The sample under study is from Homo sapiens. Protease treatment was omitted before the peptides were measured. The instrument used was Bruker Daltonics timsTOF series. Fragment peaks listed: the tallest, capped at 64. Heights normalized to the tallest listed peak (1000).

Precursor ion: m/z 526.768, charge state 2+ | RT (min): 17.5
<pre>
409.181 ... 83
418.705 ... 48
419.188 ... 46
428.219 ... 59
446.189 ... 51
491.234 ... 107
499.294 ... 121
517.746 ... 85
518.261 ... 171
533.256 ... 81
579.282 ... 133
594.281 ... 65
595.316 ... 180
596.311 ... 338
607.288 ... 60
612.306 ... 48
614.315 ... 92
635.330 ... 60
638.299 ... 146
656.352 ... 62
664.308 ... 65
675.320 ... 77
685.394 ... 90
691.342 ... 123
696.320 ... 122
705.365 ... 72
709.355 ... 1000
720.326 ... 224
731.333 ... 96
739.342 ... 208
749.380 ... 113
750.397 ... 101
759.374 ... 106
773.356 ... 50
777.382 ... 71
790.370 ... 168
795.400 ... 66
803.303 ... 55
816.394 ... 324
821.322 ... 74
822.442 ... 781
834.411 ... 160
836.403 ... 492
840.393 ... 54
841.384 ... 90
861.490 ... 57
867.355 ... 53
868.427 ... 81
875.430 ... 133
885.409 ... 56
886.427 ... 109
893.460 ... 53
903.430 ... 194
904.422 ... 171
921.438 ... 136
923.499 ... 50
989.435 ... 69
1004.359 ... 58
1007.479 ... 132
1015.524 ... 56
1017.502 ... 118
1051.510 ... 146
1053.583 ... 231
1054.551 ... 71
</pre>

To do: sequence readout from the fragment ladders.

The precursor ion (m/z 526.768, charge 2+) has a neutral mass of 1051.521 Da.

Beginning at water plus a proton (19.018), read the y ions from the C-terminus:
y? 595.316: +576.298 = a stretch of undetermined residues
y? 709.355: +114.039 = N
y? 822.442: +113.087 = L/I
y? 923.499: +101.057 = T
End of the y ladder to MH+: 129.03 = E

Reading from the N-terminal end, the b series starts at a proton (1.007):
b? 614.315: +613.308 = a stretch of undetermined residues
b? 777.382: +163.067 = Y
b? 834.411: +57.029 = G
b? 921.438: +87.027 = S
MH+ less water exceeds the last b ion by 113.08, corresponding to L/I

b 614.315 plus y 595.316 differs from the neutral mass plus two protons by 156.10 = R

The match is the peptide ETINRYGSL. Its calculated mass is 1051.530 Da. The masses do not tell L from I, so that choice is not read from the ladders.

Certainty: 0.99
Assigned peaks: int NRYG 491.234 | precursor-NH3++ 518.261 | y5 595.316 | b5-H2O 596.311 | b5 614.315 | y6-H2O 691.342 | y6 709.355 | a6 749.380 | b6-H2O 759.374 | b6 777.382 | b7-H2O 816.394 | y7 822.442 | b7 834.411 | b8-H2O 903.430 | b8-NH3 904.422 | b8 921.438 | y8 923.499